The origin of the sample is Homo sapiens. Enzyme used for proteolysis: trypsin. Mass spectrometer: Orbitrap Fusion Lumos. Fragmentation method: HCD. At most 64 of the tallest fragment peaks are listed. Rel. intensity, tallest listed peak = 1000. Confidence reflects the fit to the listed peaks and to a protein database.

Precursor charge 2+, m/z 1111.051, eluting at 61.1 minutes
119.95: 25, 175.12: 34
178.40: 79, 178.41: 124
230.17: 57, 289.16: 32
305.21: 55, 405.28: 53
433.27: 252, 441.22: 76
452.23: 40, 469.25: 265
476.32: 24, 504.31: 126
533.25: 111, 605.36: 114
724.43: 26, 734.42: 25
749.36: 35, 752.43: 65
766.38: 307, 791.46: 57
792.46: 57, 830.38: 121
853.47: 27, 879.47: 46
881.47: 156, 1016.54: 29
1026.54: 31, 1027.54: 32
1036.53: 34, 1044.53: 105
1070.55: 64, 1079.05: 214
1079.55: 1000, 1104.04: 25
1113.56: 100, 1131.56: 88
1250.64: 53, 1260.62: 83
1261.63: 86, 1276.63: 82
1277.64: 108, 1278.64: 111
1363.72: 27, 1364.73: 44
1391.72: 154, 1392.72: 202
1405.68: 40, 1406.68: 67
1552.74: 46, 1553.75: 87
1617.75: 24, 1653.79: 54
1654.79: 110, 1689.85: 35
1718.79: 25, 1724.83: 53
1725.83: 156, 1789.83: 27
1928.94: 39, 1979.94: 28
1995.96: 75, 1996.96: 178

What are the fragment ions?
{"y1": 175.12, "y3": 289.16, "y5": 533.25, "y8": 830.38, "b1": 433.27, "b2": 504.31, "b3": 605.36, "b4": 752.43, "b5": 881.47, "b6": 1044.53, "b7": 1131.56, "b8": 1278.64, "b9": 1391.72, "y5-CH4SO": 469.25, "y8-CH4SO": 766.38, "y9-CH4SO": 879.47, "y10-CH4SO": 1026.54, "y12-CH4SO": 1276.63, "y13-CH4SO": 1405.68, "y14-CH4SO": 1552.74, "y15-CH4SO": 1653.79, "y16-CH4SO": 1724.83, "b4-H2O": 734.42, "b7-H2O": 1113.56, "b8-H2O": 1260.62, "a1": 405.28, "a2": 476.32, "a4": 724.43, "a5": 853.47, "a6": 1016.54, "a8": 1250.64, "a9": 1363.72, "precursor-CH4SO++": 1079.05, "intact tag": 305.21, "y10-CH4SO 13C": 1027.54, "b8-H2O 13C": 1261.63, "y12-CH4SO 13C": 1277.64, "a9 13C": 1364.73, "b9 13C": 1392.72, "y13-CH4SO 13C": 1406.68}

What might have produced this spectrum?
(+304.21)-QATFEYSFIPAEPM(+15.99)GGR
Estimated probability: 0.98

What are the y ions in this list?
y1, y3, y5 and y8.

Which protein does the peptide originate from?
Translocon-associated protein subunit alpha (SSR1, P43307), residues 151 to 167.

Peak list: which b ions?
b1, b2, b3, b4, b5, b6, b7, b8 and b9.